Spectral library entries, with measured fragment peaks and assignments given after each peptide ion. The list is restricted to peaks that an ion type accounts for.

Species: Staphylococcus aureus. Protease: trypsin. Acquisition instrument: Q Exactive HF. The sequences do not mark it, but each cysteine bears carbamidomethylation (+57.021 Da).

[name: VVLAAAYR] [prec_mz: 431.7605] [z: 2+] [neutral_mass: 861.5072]
m/z | RA | label
--- | --- | ---
72.081 | 15 | V immonium
86.097 | 100 | L/I immonium
136.076 | 3 | Y immonium
157.134 | 1 | int(LA-28)
171.149 | 7 | a2
175.119 | 3 | y1
185.128 | 1 | int(LA)
199.144 | 3 | b2
256.165 | 1 | int(LAA)
284.197 | 3 | int(VLA)
321.156 | 1 | y2-17
480.257 | 1 | y4
551.294 | 2 | y5
664.377 | 2 | y6
//
Match probability: 99%

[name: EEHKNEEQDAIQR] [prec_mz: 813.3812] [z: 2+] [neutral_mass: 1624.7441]
m/z | RA | label
--- | --- | ---
175.119 | 25 | y1
249.099 | 5 | int(EH-18)
266.161 | 26 | int(HK)
267.110 | 5 | int(EH)
286.151 | 7 | y2-17
303.178 | 9 | y2
378.141 | 31 | b3-18
396.152 | 30 | b3
416.264 | 5 | y3
487.299 | 56 | y4
506.236 | 18 | b4-18
524.247 | 10 | b4
602.326 | 13 | y5
615.808 | 16 | y10^2
620.281 | 5 | b5-18
638.292 | 5 | b5
675.829 | 6 | y11-17^2
684.338 | 36 | y11^2
730.384 | 15 | y6
804.375 | 33 | precursor-18^2
859.427 | 23 | y7
970.464 | 5 | y8-18
988.470 | 31 | y8
1085.489 | 14 | y9-17
1102.513 | 100 | y9
1213.590 | 5 | y10-17
1230.609 | 45 | y10
//
Match probability: 99%

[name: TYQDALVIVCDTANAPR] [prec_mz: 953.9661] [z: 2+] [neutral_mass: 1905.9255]
m/z | RA | label
--- | --- | ---
136.076 | 25 | Y immonium
175.119 | 16 | y1
237.123 | 42 | a2
244.093 | 29 | int(QD)
255.146 | 13 | y2-17
265.118 | 16 | b2
272.172 | 19 | y2
292.129 | 15 | int(YQ)
300.155 | 16 | int(DAL)
315.130 | 23 | int(QDA)
343.209 | 11 | y3
393.177 | 9 | b3
407.156 | 15 | int(YQD)
428.214 | 9 | int(QDAL)
508.204 | 9 | b4
528.288 | 10 | y5
561.230 | 15 | b5-18
579.241 | 10 | b5
629.337 | 65 | y6
674.315 | 10 | b6-18
692.326 | 8 | b6
744.363 | 12 | y7
904.394 | 43 | y8
1003.463 | 68 | y9
1116.547 | 100 | y10
1215.615 | 70 | y11
1328.699 | 27 | y12
1399.748 | 12 | y13
1514.763 | 13 | y14
//
Match probability: 99%

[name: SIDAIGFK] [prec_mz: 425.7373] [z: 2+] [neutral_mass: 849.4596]
m/z | RA | label
--- | --- | ---
60.045 | 6 | a1
84.081 | 21 | K-17 immonium
86.097 | 100 | L/I immonium
88.040 | 9 | D immonium
120.081 | 28 | F immonium
129.102 | 24 | y1-18
130.086 | 16 | y1-17
147.113 | 29 | y1
173.129 | 98 | a2
201.124 | 9 | b2
294.181 | 7 | y2
351.203 | 17 | y3
650.350 | 7 | y6
//
Match probability: 99%